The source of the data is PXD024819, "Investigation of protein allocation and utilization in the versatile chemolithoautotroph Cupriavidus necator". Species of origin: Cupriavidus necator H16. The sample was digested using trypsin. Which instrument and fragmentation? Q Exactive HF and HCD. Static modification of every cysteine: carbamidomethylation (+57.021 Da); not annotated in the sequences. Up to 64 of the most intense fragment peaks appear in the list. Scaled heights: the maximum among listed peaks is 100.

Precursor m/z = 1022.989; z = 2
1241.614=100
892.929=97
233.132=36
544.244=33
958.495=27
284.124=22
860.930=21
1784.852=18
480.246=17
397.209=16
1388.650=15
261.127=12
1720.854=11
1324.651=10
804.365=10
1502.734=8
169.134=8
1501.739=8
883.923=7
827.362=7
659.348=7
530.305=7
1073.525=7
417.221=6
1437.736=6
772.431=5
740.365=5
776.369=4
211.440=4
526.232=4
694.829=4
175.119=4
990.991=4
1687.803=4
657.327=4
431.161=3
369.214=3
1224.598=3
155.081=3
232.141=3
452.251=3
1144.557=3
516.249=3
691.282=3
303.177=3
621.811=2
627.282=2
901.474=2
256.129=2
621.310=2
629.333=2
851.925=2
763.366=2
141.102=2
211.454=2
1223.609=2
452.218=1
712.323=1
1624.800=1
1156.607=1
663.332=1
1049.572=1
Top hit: M[Oxidation]IPGELM[Oxidation]PADGEIELNAGR
Match probability: 99%
Calculated monoisotopic mass: 2043.9605 Da | Cleavages seen: 16 of 18 | Source protein: Urease subunit beta (ureB, Q0KCP7) | Residues: 1-19 | Observed mass: 2043.963 Da | Residues whose order the peaks leave open: M1-I2, G4-E5
Matched peaks: 175.119 y1 | 232.141 y2 | 303.177 y3 | 417.221 y4 | 530.305 y5 | 659.348 y6 | 772.431 y7 | 901.474 y8 | 958.495 y9 | 1073.525 y10 | 1144.557 y11 | 1241.614 y12 | 621.310 y12(2+) | 1388.650 y13 | 694.829 y13(2+) | 1501.739 y14 | 1687.803 y16 | 1784.852 y17 | 892.929 y17(2+) | 261.127 b2 | 544.244 b5 | 657.327 b6 | 804.365 b7 | 1223.609 y12-18 | 1224.598 y12-17 | 1324.651 y13-64 | 1437.736 y14-64 | 1720.854 y17-64 | 860.930 y17-64(2+) | 883.923 y17-18(2+) | 480.246 b5-64 | 526.232 b5-18 | 740.365 b7-64 | 233.132 a2 | 516.249 a5 | 629.333 a6 | 776.369 a7 | 990.991 precursor-64(2+) | 155.081 int. PG | 284.124 int. PGE | 397.209 int. IPGE | 431.161 int. M[Oxidation]PAD | 621.811 y12(2+) 13C | 1502.734 y14 13C